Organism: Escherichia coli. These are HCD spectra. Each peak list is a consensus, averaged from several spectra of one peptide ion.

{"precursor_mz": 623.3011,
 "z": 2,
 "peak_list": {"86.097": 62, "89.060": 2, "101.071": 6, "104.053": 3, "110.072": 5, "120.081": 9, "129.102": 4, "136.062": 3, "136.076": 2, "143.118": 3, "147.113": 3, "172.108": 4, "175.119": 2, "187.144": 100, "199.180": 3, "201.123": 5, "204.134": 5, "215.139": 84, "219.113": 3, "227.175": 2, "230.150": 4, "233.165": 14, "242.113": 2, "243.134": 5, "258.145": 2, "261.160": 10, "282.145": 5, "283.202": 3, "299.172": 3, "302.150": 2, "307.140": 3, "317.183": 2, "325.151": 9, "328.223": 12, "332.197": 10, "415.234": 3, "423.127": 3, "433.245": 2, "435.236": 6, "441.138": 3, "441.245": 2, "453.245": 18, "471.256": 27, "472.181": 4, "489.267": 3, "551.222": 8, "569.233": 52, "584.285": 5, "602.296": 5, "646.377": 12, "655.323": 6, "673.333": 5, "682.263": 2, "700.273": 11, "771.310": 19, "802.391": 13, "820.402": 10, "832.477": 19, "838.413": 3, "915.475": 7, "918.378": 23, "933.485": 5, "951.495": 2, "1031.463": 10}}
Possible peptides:
#1 TLIFAMPGST[Phospho]K [likely, 70%]
#2 TLIFAMPGS[Phospho]TK [unlikely, 25%]
From protein: Molybdenum cofactor biosynthesis protein B (moaB, P0AEZ9) | Position in protein: 131-141 | Protein's organism: Escherichia coli
Explained peaks, assuming the first: 147.11 -> y1, 472.18 -> y4, 569.23 -> y5, 700.27 -> y6, 771.31 -> y7, 918.38 -> y8, 1031.46 -> y9, 215.14 -> b2, 328.22 -> b3, 129.10 -> y1-H2O, 230.15 -> y2-H3PO4, 317.18 -> y3-H3PO4, 471.26 -> y5-H3PO4, 551.22 -> y5-H2O, 602.30 -> y6-H3PO4, 682.26 -> y6-H2O, 673.33 -> y7-H3PO4, 820.40 -> y8-H3PO4, 933.49 -> y9-H3PO4, 187.14 -> a2, 199.18 -> internal LI-CO, 219.11 -> internal FA, 227.18 -> internal LI, 233.17 -> internal IF-CO, 242.11 -> internal PGS, 261.16 -> internal IF, 332.20 -> internal IFA, 423.13 -> internal PGST[Phospho], 86.10 -> imm(L/I), 104.05 -> imm(M), 120.08 -> imm(F)